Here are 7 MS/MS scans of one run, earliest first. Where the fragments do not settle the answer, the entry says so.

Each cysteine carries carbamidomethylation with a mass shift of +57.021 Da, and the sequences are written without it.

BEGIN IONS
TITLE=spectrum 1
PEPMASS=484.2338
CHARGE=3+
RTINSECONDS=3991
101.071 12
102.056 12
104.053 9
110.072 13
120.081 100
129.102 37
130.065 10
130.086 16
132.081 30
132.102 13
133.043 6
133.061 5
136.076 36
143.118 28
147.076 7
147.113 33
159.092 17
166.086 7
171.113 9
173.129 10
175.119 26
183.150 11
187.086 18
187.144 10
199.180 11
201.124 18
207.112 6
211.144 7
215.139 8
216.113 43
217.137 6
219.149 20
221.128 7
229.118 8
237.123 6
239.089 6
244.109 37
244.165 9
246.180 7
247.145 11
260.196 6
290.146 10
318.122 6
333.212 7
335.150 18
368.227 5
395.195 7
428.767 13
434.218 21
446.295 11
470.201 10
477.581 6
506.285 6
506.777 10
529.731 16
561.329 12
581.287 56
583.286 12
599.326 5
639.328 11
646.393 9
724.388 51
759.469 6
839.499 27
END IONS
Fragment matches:
ion	m/z
y(1)	175.119
y(2)	335.150
y(3)	434.218
y(4)	581.287
y(2)-NH3	318.122
imm(F)	120.081
imm(C(cam))	133.043
imm(Y)	136.076
Best match: FKYDDSIFVCR isolated at M+1, probability 0.80

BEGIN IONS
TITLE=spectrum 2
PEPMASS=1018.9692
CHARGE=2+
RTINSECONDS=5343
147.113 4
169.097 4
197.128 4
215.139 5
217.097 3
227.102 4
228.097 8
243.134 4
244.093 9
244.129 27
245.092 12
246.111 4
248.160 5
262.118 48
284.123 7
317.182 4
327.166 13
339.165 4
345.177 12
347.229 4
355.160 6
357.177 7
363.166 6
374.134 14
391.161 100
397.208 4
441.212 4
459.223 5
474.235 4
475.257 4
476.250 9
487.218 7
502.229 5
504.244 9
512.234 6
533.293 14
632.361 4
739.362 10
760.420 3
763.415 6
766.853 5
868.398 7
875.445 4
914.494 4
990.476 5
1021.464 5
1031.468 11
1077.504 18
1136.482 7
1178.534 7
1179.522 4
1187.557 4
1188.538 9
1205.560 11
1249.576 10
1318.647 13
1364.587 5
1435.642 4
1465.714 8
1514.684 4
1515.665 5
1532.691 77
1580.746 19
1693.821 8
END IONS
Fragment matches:
ion	m/z
y(1)	147.113
y(3)	397.208
y(4)	512.234
y(6)	739.362
y(7)	868.398
y(8)	1031.468
y(9)	1178.534
y(10)	1249.576
y(11)	1364.587
y(12)	1435.642
y(13)	1532.691
y(13)^2+	766.853
b(2)	262.118
b(3)	391.161
b(4)	504.244
y(13)-H2O	1514.684
y(13)-NH3	1515.665
b(2)-NH3	245.092
b(3)-NH3	374.134
b(4)-NH3	487.218
a(3)	363.166
a(4)	476.250
internal-PA	169.097
internal-EI-CO	215.139
internal-EI	243.134
internal-NE	244.093
internal-PAD	284.123
internal-NEI-H2O	339.165
internal-PADA	355.160
internal-NEI	357.177
internal-PADAF	502.229
Best match: FNEIPADAFYENIDYSK isolated at M+1, probability 0.99
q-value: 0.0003

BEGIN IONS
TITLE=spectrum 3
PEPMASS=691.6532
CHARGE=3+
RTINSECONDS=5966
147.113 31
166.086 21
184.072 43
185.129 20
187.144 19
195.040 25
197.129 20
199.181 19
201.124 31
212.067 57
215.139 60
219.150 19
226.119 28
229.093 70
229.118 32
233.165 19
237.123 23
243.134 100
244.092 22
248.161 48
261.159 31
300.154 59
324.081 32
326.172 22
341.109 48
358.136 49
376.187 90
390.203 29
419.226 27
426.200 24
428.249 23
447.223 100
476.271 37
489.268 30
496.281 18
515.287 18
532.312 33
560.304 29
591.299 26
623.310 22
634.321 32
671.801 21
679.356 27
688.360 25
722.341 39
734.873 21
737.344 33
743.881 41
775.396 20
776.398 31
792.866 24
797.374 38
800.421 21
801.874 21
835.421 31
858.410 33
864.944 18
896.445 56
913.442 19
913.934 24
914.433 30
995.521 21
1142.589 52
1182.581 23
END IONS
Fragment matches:
ion	m/z
y(1)	147.113
y(2)	248.161
y(4)	476.271
y(5)	591.299
y(6)	722.341
y(7)	835.421
y(12)^2+	737.344
y(13)^2+	801.874
y(14)^2+	858.410
b(2)	229.093
b(3)	358.136
y(11)-H2O^2+	671.801
y(12)-H3PO4^2+	688.360
y(13)-H2O^2+	792.866
y(15)-H2O^2+	913.934
b(2)-NH3	212.067
b(3)-NH3	341.109
y(15)-H2O^2+ 13C	914.433
Best match: NNELEIETS(ph)KLMDEVTK, probability 0.60; NNELEIET(ph)SKLMDEVTK, probability 0.35

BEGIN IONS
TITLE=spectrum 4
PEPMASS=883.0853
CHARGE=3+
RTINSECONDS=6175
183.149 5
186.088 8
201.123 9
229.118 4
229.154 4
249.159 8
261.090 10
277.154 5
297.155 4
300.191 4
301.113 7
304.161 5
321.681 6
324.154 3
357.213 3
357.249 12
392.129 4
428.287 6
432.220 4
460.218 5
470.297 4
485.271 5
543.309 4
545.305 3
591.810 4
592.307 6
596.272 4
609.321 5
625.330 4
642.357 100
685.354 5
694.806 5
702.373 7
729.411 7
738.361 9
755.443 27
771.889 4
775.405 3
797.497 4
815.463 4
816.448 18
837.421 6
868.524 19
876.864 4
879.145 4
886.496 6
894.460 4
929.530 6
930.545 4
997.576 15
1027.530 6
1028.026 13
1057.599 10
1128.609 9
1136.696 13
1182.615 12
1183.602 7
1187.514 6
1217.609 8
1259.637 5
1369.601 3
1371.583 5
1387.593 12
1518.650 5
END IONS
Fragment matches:
ion	m/z
y(2)	304.161
y(3)	432.220
y(4)	545.305
y(5)	642.357
y(5)^2+	321.681
y(6)	755.443
y(7)	868.524
y(8)	997.576
y(9)	1128.609
y(10)	1259.637
b(2)	201.123
b(3)	300.191
b(5)	485.271
b(7)	685.354
b(12)	1187.514
b(14)	1387.593
b(15)	1518.650
y(5)-NH3	625.330
b(14)-H2O	1369.601
internal-NA	186.088
internal-EM	261.090
internal-ENG	301.113
internal-EMM	392.129
Best match: SLVNAAENGDTDAEMMELLPLQER isolated at M+1, probability 0.99
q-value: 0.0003

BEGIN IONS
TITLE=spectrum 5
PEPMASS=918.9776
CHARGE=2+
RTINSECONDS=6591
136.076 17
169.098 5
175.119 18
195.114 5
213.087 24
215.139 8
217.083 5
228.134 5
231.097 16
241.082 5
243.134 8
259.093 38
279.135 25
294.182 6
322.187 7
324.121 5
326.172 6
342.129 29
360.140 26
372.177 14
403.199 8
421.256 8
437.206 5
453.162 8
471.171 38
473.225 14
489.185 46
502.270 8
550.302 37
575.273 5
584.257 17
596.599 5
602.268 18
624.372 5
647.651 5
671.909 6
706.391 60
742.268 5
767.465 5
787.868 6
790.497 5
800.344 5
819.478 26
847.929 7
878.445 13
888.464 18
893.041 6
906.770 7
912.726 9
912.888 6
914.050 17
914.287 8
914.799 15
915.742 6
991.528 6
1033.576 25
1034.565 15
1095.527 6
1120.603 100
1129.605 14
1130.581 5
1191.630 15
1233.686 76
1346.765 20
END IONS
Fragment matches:
ion	m/z
y(1)	175.119
y(2)	322.187
y(3)	421.256
y(4)	550.302
y(6)	706.391
y(7)	819.478
y(9)	1033.576
y(10)	1120.603
y(11)	1233.686
y(12)	1346.765
b(2)	231.097
b(3)	360.140
b(4)	489.185
b(5)	602.268
b(2)-H2O	213.087
b(3)-H2O	342.129
b(4)-H2O	471.171
b(5)-H2O	584.257
internal-EI-CO	215.139
internal-EE-H2O	241.082
internal-EI	243.134
internal-EE	259.093
internal-EEI	372.177
internal-TEEI	473.225
Best match: ETEEIISDVLGVEVFR isolated at M+2, probability 0.99
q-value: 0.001

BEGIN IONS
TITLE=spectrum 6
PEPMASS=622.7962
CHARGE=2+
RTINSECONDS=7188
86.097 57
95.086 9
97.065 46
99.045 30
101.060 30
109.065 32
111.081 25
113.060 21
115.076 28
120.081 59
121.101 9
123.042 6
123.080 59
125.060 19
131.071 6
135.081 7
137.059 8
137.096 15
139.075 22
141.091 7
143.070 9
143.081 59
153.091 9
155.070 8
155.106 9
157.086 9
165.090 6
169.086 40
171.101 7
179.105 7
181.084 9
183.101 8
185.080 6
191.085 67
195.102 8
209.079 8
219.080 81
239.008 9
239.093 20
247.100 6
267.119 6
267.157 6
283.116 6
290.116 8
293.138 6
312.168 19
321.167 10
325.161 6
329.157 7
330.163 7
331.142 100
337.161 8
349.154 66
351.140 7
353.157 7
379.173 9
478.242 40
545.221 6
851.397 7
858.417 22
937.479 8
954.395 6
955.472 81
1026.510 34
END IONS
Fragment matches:
ion	m/z
y(4)	545.221
y(7)	858.417
y(8)	955.472
y(9)	1026.510
b(2)	219.080
b(3)	290.116
b(8)	851.397
a(2)	191.085
imm(L/I)	86.097
imm(F)	120.081
Best match: SMAPSLLEIFD and a sodium ion in place of a proton (+21.982 Da), position not fixed by the fragments, probability 0.90

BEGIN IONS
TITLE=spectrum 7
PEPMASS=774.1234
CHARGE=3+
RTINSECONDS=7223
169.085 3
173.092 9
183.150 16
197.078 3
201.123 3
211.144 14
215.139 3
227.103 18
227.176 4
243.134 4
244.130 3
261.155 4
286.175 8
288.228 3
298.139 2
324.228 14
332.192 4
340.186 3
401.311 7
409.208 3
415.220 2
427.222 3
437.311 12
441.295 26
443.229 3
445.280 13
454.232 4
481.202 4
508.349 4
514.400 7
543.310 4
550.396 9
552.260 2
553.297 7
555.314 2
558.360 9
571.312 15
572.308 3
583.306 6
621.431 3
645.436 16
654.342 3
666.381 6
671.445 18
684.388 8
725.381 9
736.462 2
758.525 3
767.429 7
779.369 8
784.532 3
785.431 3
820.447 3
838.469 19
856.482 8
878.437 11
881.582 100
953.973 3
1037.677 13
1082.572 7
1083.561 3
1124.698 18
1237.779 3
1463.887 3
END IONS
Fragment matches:
ion	m/z
y(2)	261.155
y(3)	332.192
y(4)	445.280
y(5)	558.360
y(6)	671.445
y(7)	784.532
y(8)	881.582
y(8)^2+	441.295
y(10)	1037.677
y(11)	1124.698
y(12)	1237.779
y(14)	1463.887
b(2)	173.092
b(3)	286.175
b(4)	415.220
b(6)	571.312
b(7)	684.388
b(8)	785.431
b(9)	856.482
b(11)	1082.572
y(2)-NH3	244.130
b(5)-H2O	454.232
b(6)-H2O	553.297
b(7)-H2O	666.381
b(8)-H2O	767.429
b(9)-H2O	838.469
a(6)	543.310
internal-PI-CO	183.150
internal-LS	201.123
internal-PI	211.144
internal-LT	215.139
internal-PE	227.103
internal-IL	227.176
internal-LE	243.134
internal-APE	298.139
internal-PIL	324.228
internal-PEL	340.186
internal-PELS	427.222
internal-PILI	437.311
internal-PILIL	550.396
internal-PELSGV	583.306
internal-PILILA	621.431
Best match: TALEGVLTAPELSGVPILILANK isolated at M+1, probability 0.99
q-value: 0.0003

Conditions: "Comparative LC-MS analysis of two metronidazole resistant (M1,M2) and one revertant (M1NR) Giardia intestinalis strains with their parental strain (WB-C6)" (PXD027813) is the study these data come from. This one is from Giardia lamblia ATCC 50803. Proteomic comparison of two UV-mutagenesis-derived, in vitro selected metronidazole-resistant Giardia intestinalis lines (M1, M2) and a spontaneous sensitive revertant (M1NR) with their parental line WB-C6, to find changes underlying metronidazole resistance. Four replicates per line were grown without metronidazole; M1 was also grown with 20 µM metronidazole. Experimental condition: material: trophozoite cells; medium: TYI-S-33; strain: WB-C6; genotype: parental, metronidazole sensitive. Digestion: trypsin. Instrument used: Q Exactive Plus. Fragmentation used: HCD.